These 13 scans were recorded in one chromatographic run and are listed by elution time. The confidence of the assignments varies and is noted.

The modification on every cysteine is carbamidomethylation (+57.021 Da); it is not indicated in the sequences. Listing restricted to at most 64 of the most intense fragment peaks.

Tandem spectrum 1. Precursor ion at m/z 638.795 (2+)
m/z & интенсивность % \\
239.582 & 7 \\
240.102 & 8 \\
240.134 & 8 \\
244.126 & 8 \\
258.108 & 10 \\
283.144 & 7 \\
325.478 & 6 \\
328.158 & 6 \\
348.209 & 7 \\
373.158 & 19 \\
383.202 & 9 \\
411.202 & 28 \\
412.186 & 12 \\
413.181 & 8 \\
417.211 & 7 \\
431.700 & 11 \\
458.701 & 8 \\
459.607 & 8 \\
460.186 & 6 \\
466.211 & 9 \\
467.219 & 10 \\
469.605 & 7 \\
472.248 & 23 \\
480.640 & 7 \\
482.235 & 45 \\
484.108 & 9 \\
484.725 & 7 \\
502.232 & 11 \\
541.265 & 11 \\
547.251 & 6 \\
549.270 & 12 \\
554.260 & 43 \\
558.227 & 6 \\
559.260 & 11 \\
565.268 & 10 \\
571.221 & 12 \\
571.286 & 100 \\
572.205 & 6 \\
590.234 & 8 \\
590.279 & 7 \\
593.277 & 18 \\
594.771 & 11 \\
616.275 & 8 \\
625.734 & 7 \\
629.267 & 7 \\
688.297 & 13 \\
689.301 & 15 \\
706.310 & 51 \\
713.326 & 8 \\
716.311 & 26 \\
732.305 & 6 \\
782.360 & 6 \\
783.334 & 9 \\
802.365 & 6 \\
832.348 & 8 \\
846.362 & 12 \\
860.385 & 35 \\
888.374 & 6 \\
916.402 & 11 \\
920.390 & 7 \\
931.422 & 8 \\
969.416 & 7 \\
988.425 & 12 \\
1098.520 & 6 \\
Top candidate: VTAAESM[Oxidation]PGAANAA, 0.90
Mods: oxidation on M7 | Backbone bonds with an ion: 3 of 13 | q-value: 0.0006
Ion assignments: 571.286 -> y7 | 706.310 -> b7 | 482.235 -> internal PGAANA | 554.260 -> y7-NH3 | 860.385 -> b9 | 411.202 -> internal PGAAN | 373.158 -> internal M[Oxidation]PGA | 688.297 -> b7-H2O | 541.265 -> b6-H2O | 258.108 -> y3-NH3 | 931.422 -> b10 | 417.211 -> y5

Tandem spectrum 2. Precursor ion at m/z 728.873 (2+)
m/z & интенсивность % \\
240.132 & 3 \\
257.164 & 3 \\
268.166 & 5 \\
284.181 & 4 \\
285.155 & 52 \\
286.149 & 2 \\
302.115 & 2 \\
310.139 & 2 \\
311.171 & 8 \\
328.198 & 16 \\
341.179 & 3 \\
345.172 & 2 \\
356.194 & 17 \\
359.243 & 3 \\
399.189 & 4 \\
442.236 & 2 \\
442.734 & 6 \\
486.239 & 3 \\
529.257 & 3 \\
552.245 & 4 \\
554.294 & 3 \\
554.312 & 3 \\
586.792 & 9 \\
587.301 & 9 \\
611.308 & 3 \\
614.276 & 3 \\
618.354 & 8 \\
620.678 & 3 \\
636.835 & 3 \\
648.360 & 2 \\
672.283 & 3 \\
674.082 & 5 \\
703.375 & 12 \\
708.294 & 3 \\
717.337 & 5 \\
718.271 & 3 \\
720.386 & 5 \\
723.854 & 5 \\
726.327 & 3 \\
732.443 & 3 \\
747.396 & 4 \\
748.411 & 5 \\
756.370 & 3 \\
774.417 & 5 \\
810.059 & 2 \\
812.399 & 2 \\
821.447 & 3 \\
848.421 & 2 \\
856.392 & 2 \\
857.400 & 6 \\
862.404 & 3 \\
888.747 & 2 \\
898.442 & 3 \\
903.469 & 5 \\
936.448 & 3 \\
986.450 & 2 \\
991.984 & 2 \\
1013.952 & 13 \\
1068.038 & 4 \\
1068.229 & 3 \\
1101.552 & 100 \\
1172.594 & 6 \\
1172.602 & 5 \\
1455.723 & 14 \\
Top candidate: AAAAAPTEAGGTEAIR, 0.90
Mods: none | Backbone bonds with an ion: 6 of 15 | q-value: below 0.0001
Ion assignments: 1101.552 -> y11 | 285.155 -> b4 | 356.194 -> b5 | 328.198 -> a5 | 703.375 -> y7 | 586.792 -> y12^2+ | 311.171 -> internal AAAP | 1172.594 -> y12 | 903.469 -> y9 | 774.417 -> y8 | 399.189 -> internal APTE | 359.243 -> y3 | 554.294 -> b7

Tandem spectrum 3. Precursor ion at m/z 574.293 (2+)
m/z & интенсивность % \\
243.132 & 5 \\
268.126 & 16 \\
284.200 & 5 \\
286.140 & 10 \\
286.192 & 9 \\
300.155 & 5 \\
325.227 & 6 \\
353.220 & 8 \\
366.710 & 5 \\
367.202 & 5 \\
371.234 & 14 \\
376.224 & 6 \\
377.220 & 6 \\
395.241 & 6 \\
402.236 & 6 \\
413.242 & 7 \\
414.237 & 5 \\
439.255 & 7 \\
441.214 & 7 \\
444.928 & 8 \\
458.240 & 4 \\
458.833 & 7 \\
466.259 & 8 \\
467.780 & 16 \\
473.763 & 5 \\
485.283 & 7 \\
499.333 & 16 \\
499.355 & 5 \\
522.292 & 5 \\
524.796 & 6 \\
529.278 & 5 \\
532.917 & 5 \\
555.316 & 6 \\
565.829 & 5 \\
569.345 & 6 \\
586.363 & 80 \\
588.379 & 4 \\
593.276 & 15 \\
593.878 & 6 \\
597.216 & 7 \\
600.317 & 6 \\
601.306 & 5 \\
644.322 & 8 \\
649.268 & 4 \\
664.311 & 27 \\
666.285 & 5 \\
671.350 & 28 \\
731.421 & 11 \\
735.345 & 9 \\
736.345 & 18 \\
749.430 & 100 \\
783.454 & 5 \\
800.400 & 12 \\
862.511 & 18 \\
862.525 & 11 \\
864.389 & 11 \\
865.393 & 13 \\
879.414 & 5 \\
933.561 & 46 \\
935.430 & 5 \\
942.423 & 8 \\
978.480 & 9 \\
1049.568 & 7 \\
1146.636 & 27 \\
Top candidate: AVLEAAAEAM[Oxidation]R, 0.90
Mods: oxidation on M10 | Backbone bonds with an ion: 4 of 10 | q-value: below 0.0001
Ion assignments: 671.350 -> y7-CH4SO | 664.311 -> y6 | 593.276 -> y5 | 864.389 -> y8 | 735.345 -> y7 | 466.259 -> b5-H2O | 413.242 -> b4 | 600.317 -> y6-CH4SO | 555.316 -> b6 | 284.200 -> b3 | 529.278 -> y5-CH4SO | 458.240 -> y4-CH4SO

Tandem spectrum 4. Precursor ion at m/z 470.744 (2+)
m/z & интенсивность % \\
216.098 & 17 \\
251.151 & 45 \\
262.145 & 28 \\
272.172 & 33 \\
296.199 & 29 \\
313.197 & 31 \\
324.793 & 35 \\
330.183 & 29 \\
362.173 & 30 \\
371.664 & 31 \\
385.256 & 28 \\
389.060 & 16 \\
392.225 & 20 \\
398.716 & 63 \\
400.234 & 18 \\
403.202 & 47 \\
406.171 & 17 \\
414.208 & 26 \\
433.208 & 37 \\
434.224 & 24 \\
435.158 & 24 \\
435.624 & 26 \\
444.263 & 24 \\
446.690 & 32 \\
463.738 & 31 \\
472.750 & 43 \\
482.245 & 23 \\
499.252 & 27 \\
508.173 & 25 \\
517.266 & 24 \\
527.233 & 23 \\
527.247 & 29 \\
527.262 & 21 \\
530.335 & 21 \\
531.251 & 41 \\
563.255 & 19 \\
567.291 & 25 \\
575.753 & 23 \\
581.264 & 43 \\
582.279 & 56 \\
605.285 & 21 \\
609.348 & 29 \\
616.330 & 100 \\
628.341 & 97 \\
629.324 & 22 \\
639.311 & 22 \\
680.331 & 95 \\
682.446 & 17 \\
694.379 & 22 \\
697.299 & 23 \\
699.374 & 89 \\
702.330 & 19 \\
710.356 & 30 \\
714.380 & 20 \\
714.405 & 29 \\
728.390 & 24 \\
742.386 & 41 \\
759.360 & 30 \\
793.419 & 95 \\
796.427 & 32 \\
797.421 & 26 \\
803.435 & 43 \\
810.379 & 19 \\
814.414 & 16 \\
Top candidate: FLVM[Oxidation]TADK, 0.90
Mods: oxidation on M4 | Backbone bonds with an ion: 4 of 7 | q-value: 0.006
Ion assignments: 616.330 -> y6-CH4SO | 680.331 -> y6 | 793.419 -> y7 | 581.264 -> y5 | 434.224 -> y4 | 563.255 -> y5-H2O

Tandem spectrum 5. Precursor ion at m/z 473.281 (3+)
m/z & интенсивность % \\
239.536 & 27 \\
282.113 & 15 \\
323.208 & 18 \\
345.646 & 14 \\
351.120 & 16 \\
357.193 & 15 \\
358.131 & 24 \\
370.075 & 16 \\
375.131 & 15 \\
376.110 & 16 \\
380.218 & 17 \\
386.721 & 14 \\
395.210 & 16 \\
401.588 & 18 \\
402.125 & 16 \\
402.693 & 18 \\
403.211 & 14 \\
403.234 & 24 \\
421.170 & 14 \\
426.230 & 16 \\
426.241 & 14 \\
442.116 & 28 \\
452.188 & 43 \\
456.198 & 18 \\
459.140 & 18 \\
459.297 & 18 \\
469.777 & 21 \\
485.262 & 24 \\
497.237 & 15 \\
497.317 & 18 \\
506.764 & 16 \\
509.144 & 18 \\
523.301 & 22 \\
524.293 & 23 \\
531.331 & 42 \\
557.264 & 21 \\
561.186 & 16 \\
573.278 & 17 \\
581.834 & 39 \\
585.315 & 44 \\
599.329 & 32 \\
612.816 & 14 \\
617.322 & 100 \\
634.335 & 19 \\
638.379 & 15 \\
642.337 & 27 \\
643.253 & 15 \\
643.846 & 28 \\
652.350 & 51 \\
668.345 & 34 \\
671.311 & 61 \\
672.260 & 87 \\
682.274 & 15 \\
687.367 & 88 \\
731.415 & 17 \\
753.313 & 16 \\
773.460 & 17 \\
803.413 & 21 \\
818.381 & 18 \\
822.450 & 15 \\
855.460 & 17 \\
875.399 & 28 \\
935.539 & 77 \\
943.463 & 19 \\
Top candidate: AALVQIGPHKIDR, 0.99
Mods: none | Backbone bonds with an ion: 6 of 12 | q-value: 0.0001
Ion assignments: 935.539 -> y8 | 531.331 -> y4 | 581.834 -> y10^2+ | 403.234 -> y3 | 523.301 -> y9-H2O^2+ | 822.450 -> y7 | 638.379 -> y11^2+ | 403.211 -> y7-NH3^2+

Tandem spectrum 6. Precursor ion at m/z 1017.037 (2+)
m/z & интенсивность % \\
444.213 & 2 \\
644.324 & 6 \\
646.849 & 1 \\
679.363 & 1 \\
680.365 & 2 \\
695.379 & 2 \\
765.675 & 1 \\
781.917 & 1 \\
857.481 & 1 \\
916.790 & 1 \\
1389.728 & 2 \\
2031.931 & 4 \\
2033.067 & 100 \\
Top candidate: AISKDEPPPQIAPESAQVR, 0.60
Ion assignments: 2033.067 -> parent | 644.324 -> b6 | 1389.728 -> y13 | 695.379 -> y13^2+ | 646.849 -> y12^2+

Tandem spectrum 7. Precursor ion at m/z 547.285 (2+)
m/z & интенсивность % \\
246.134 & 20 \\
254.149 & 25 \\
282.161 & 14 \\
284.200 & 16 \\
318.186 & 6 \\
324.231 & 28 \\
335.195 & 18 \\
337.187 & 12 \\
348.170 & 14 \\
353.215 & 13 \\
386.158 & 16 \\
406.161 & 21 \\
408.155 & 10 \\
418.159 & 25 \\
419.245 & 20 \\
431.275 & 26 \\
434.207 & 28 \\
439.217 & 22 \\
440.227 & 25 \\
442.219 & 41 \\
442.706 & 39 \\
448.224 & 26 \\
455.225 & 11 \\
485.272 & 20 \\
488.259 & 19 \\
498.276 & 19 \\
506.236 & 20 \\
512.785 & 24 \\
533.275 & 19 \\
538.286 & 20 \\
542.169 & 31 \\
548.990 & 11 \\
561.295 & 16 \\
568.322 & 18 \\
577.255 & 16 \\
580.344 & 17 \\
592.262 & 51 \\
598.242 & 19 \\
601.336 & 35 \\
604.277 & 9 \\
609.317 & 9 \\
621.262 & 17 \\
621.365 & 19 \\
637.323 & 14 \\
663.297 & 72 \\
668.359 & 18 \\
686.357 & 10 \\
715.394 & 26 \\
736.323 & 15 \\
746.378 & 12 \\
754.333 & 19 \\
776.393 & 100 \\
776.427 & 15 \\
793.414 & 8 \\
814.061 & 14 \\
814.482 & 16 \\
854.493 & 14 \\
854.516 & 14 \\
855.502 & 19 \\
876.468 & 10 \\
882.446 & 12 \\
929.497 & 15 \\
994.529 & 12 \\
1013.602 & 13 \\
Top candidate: AFVIASGDASR, 0.90
Mods: none | Backbone bonds with an ion: 4 of 10 | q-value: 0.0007
Ion assignments: 776.393 -> y8 | 663.297 -> y7 | 592.262 -> y6 | 448.224 -> y4 | 538.286 -> parent-H2O^2+ | 284.200 -> internal VIA | 318.186 -> b3

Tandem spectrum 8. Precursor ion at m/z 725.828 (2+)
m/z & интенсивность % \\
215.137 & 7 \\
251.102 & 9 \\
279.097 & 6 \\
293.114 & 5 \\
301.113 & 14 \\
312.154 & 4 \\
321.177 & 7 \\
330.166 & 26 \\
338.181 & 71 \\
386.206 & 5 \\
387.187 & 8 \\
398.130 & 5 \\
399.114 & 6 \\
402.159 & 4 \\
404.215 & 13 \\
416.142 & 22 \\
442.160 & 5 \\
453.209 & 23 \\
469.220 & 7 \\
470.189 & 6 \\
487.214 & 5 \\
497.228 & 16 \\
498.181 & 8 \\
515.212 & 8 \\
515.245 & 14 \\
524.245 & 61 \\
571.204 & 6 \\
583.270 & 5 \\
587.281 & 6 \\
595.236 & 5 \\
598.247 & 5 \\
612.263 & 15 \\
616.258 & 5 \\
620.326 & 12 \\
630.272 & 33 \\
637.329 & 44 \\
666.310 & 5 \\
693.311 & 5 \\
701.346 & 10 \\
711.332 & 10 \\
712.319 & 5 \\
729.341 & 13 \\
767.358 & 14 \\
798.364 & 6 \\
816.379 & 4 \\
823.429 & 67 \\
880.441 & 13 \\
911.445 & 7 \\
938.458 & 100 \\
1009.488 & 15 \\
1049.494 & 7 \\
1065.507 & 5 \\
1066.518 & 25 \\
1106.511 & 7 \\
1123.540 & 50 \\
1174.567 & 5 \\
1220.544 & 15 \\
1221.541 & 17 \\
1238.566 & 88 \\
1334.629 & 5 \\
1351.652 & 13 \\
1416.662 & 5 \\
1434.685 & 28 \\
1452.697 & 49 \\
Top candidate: DYYELM[Oxidation]GEISSK, 0.90
Mods: oxidation on M6 | Backbone bonds with an ion: 6 of 11 | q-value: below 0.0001
Ion assignments: 1009.488 -> y9 | 767.358 -> y7 | 880.441 -> y8 | 620.326 -> y6 | 251.102 -> a2 | 321.177 -> y3 | 279.097 -> b2 | 571.204 -> b4 | 442.160 -> b3

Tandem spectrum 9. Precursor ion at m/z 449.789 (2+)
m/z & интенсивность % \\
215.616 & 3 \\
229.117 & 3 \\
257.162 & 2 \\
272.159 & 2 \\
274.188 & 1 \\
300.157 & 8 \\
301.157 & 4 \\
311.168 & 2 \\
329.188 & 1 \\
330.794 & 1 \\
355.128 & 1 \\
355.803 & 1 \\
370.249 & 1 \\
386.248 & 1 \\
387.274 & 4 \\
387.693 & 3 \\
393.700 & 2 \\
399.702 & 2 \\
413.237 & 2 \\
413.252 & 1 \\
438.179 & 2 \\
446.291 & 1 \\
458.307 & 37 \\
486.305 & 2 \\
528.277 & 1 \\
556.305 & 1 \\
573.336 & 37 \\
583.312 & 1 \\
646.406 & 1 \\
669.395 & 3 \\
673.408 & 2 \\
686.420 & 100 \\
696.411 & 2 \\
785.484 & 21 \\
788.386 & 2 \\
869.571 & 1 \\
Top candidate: IVIDALVR, 0.99
Mods: none | Backbone bonds with an ion: 6 of 7 | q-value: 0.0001
Ion assignments: 686.420 -> y6 | 573.336 -> y5 | 458.307 -> y4 | 785.484 -> y7 | 300.157 -> internal IDA | 387.274 -> y3 | 669.395 -> y6-NH3 | 229.117 -> internal ID | 413.237 -> internal IDAL | 257.162 -> y2-NH3 | 274.188 -> y2 | 370.249 -> y3-NH3 | 556.305 -> y5-NH3

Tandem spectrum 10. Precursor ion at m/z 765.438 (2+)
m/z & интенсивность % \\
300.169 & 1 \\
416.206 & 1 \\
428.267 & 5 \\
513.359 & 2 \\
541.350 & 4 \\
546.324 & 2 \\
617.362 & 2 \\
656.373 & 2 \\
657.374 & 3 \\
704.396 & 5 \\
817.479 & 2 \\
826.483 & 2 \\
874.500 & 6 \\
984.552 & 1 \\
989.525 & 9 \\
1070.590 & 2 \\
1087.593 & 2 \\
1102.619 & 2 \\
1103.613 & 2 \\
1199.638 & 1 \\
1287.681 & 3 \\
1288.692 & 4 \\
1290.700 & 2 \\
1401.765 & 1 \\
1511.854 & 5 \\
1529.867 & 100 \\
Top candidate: KLWLDGLSASQIAK, 0.99
Mods: none | Backbone bonds with an ion: 10 of 13 | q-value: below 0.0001
Ion assignments: 1529.867 -> parent | 989.525 -> y10 | 874.500 -> y9 | 704.396 -> y7 | 428.267 -> b3 | 1288.692 -> y12 | 541.350 -> b4 | 1103.613 -> y11 13C | 656.373 -> b5 | 1102.619 -> y11 | 617.362 -> y6 | 546.324 -> y5 | 513.359 -> a4 | 826.483 -> b7 | 817.479 -> y8 | 984.552 -> b9 | 1199.638 -> b11 | 1401.765 -> y13

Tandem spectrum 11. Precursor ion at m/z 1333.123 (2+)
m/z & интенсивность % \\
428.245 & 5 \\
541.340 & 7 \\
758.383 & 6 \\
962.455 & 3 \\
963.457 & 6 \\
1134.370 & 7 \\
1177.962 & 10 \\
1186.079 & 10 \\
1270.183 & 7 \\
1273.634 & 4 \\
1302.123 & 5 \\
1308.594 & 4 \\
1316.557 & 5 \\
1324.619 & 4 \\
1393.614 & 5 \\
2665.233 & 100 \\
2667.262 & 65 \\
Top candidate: VSAIGLGCM[Oxidation]GM[Oxidation]GQVYGTALETGDAFK, 0.60
Ion assignments: 2665.233 -> parent | 541.340 -> b6 | 758.383 -> b8 | 428.245 -> b5 | 1393.614 -> b14 | 1324.619 -> parent-NH3^2+ | 962.455 -> b10

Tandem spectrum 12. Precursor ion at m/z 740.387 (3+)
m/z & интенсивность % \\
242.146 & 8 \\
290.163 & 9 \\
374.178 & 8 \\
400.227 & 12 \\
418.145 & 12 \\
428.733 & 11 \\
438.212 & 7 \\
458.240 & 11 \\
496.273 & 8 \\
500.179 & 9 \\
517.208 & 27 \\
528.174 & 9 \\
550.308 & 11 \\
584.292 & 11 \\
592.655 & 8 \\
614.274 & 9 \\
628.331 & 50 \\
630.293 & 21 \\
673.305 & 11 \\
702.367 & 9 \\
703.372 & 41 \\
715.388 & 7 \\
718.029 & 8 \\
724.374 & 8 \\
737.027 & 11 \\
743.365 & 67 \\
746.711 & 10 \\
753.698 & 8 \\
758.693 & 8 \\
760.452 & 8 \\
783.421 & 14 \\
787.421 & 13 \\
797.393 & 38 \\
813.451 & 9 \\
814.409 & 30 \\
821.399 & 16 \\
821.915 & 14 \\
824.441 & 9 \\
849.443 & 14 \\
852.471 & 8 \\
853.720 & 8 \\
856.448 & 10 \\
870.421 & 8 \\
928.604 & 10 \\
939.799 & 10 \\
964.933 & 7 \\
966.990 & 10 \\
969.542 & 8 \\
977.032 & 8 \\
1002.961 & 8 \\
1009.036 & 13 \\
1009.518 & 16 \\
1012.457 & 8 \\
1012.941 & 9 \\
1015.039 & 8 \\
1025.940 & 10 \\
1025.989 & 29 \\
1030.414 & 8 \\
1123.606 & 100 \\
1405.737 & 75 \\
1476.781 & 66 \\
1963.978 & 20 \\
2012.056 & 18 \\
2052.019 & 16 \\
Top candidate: NGDMVLLAPGQPGIIDEVPAGR, 0.99
Mods: none | Backbone bonds with an ion: 12 of 21 | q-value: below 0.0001
Ion assignments: 1123.606 -> y11 | 1405.737 -> y14 | 743.365 -> b7 | 1476.781 -> b15 | 628.331 -> y6 | 703.372 -> y14^2+ | 797.393 -> b8-NH3 | 814.409 -> b8 | 517.208 -> b5 | 630.293 -> b6 | 1009.518 -> y10-NH3 | 400.227 -> y4 | 418.145 -> b4 | 428.733 -> y8^2+ | 856.448 -> y8 | 702.367 -> y21^3+ | 500.179 -> b5-NH3 | 496.273 -> internal PGIID | 969.542 -> y9

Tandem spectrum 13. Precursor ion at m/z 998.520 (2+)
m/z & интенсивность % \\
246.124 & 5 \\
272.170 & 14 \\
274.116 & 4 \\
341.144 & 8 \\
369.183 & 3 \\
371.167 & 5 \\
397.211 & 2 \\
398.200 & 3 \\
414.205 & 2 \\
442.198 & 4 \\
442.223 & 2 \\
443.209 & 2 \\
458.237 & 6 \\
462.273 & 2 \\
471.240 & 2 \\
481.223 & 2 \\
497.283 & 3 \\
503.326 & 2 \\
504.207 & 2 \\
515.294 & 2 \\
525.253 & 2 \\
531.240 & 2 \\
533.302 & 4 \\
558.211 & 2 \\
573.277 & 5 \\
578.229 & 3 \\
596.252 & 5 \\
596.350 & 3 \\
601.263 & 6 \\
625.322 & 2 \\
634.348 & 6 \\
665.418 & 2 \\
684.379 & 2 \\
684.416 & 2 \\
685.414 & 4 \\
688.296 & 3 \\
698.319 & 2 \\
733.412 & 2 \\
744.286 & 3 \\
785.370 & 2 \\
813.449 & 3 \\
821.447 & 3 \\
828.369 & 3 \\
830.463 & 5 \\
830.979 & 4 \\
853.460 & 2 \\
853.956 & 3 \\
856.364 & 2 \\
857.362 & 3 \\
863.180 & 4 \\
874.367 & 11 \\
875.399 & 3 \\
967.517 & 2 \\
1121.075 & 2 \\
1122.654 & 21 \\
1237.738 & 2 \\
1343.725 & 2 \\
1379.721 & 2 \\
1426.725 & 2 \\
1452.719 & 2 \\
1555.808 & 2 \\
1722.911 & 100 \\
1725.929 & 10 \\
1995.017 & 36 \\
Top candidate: SWPAGDM[Oxidation]LPLVELIADPR, 0.90
Mods: oxidation on M7 | Backbone bonds with an ion: 7 of 17 | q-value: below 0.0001
Ion assignments: 1722.911 -> y16 | 1122.654 -> y10 | 272.170 -> y2 | 874.367 -> b8 | 341.144 -> internal PAGD | 458.237 -> y4 | 601.263 -> internal PAGDM[Oxidation]L | 246.124 -> a2 | 371.167 -> b3 | 596.252 -> b6-H2O | 274.116 -> b2 | 369.183 -> y3-H2O | 813.449 -> y7 | 853.956 -> y16-NH3^2+ 13C | 397.211 -> internal IADP | 481.223 -> b5-H2O | 853.460 -> y16-NH3^2+ | 856.364 -> b8-H2O | 684.416 -> y6

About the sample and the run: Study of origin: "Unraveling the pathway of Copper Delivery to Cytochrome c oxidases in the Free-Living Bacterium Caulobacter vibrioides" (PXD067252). Sampled organism(s): Caulobacter vibrioides NA1000. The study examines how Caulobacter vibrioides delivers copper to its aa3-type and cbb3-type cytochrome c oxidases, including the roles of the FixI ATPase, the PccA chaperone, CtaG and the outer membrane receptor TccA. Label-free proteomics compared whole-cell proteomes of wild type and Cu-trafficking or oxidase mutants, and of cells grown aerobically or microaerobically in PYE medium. Sample details: strain: NA1000; material: whole cells. For digestion, trypsin was used. The instrument used was timsTOF Pro.